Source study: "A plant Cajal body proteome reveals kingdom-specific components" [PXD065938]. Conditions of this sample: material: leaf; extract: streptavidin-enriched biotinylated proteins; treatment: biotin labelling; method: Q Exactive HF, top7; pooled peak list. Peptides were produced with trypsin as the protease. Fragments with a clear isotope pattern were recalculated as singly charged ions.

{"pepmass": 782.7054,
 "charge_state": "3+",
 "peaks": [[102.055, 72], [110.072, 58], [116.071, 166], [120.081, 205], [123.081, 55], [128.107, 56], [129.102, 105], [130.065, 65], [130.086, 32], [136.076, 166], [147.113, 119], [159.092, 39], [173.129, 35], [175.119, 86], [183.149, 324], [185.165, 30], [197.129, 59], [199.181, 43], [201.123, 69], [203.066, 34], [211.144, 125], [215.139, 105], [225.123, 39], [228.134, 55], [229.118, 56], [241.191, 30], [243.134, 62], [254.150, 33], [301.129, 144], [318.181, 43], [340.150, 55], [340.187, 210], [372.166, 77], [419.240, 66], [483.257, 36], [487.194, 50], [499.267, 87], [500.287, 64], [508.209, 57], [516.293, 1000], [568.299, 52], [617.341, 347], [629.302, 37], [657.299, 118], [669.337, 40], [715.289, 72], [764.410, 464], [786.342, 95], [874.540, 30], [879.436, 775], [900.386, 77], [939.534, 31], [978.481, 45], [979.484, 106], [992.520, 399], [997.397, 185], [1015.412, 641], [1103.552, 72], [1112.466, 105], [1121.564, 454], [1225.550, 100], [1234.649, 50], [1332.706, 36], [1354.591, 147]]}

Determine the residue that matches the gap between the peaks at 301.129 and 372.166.
Difference 71.037, in line with alanine (A) (residue mass 71.037).

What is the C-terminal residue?
R (arginine).

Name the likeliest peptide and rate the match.
#1 YHAN(deam)GLDNEPIEIDFTPPFR | very high, 98%

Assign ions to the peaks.
102.055 [immonium E], 110.072 [immonium H], 120.081 [immonium F], 136.076 [immonium Y], 175.119 [y1+], 183.149 [int. PI-CO], 201.123 [int. LD-CO], 211.144 [int. PI], 215.139 [int. IE-CO], 225.123 [int. IE-H2O], 229.118 [int. LD], 243.134 [int. IE], 301.129 [b2+], 340.187 [int. EPI], 372.166 [b3+], 419.240 [y3+], 487.194 [b4+], 499.267 [y4-NH3+], 508.209 [b9++], 516.293 [y4+], 568.299 [int. PIEID], 617.341 [y5+], 629.302 [a6+], 657.299 [b6+], 764.410 [y6+], 879.436 [y7+], 992.520 [y8+], 997.397 [b9-H2O+], 1015.412 [b9+], 1103.552 [y9-H2O+], 1112.466 [b10+], 1121.564 [y9+], 1225.550 [b11+], 1234.649 [y10+], 1354.591 [b12+]

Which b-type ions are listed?
b2, b3, b4, b6, b9, b10, b11 and b12.

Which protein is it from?
Lysine--tRNA ligase (LOC107775287, A0A1S3YES6, Nicotiana tabacum), residues 339 to 358.